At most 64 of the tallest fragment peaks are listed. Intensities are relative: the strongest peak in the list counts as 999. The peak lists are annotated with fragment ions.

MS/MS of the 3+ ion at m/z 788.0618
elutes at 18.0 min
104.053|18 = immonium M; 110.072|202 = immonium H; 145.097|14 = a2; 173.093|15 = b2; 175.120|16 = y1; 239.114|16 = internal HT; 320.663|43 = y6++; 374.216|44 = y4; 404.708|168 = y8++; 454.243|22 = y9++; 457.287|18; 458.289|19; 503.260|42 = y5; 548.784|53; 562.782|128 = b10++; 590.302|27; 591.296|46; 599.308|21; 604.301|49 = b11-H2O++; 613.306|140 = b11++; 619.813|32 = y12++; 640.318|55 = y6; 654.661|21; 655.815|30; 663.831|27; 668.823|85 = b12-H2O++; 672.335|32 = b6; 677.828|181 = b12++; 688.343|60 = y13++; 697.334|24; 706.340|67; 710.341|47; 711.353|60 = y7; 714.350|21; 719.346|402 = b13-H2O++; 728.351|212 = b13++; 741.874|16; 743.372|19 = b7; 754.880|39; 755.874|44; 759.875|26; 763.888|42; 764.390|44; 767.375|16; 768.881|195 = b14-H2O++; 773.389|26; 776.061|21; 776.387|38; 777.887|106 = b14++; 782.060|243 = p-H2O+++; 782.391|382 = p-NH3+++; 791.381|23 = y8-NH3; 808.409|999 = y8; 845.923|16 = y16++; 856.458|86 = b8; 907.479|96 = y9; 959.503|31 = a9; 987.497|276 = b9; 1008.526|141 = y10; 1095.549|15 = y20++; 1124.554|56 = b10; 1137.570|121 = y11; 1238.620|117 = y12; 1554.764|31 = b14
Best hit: TALDRDALMHTETVPAHEAAGR [firm, 99%]
PTMs: none
Precursor error: +5.9 ppm
Intensity explained: 87%
Source protein: Molybdopterin molybdenumtransferase (moeA, Q726W6)
Taxon: Nitratidesulfovibrio vulgaris
Precursor neutral mass: 2361.164 Da
Order not fixed by the main ion series: T1-A2, L3-D6, A19-G21

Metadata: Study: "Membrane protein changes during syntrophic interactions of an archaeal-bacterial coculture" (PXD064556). Species listed for the study: Nitratidesulfovibrio vulgaris str. Hildenborough and Methanococcus maripaludis S2. The proteins were cleaved with trypsin. Instrument = Orbitrap Exploris 480; fragmentation = HCD.